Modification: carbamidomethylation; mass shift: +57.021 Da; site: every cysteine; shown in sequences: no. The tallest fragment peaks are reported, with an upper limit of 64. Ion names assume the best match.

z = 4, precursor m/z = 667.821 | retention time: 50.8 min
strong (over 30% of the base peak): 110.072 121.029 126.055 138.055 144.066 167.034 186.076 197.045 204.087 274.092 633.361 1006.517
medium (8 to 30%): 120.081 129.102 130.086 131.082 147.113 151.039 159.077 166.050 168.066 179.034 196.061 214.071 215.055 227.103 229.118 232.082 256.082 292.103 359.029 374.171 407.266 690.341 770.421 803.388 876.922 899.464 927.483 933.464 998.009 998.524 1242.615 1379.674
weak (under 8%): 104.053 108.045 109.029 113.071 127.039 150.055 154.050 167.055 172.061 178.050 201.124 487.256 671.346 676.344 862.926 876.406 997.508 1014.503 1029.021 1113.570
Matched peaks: {"y1 +K": 147.113, "y3 +FL": 407.266, "y5 +PE": 633.361, "y6 +H": 770.421, "y7 +E": 899.464, "y8 +V": 998.524, "y16^2+": 927.483, "b2 +AS": 159.077, "b10": 1014.503, "b11 +V": 1113.570, "b12 +E": 1242.615, "b13 +H": 1379.674, "b13^2+": 690.341, "b15^2+ +PE": 803.388, "b16^2+ +F": 876.922, "b17^2+ +L": 933.464, "y1-18": 129.102, "y1-17": 130.086, "a2": 131.082, "HexNAc fragment oxonium": 138.055, "HexNAc fragment oxonium": 144.066, "HexNAc-2H2O oxonium": 168.066, "HexNAc-H2O oxonium": 186.076, "HexNAc oxonium": 204.087, "NeuAc-H2O oxonium": 274.092, "NeuAc oxonium": 292.103, "Y0^3+": 671.346, "Y0^2+": 1006.517, "internal VE-28": 201.124, "internal PE": 227.103, "internal VE": 229.118, "internal PEF": 374.171, "internal PEFL": 487.256, "Imm-M": 104.053, "Imm-H": 110.072, "Imm-F": 120.081}
Suggested sequence: ASPTRPSSMVVEHPEFLK and O-linked sugar of composition HexNAc1Hex1NeuAc1 (+656.228 Da), position not fixed by the fragments
Est. probability: 90%
Not ruled out: none found

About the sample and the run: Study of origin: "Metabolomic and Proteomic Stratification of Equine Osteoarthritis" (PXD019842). The sample analysed here came from Equus caballus. Experimental condition: material: synovial fluid; extract: ProteoMiner depleted. Peptides were produced with trypsin as the protease. Acquisition was done on Q Exactive.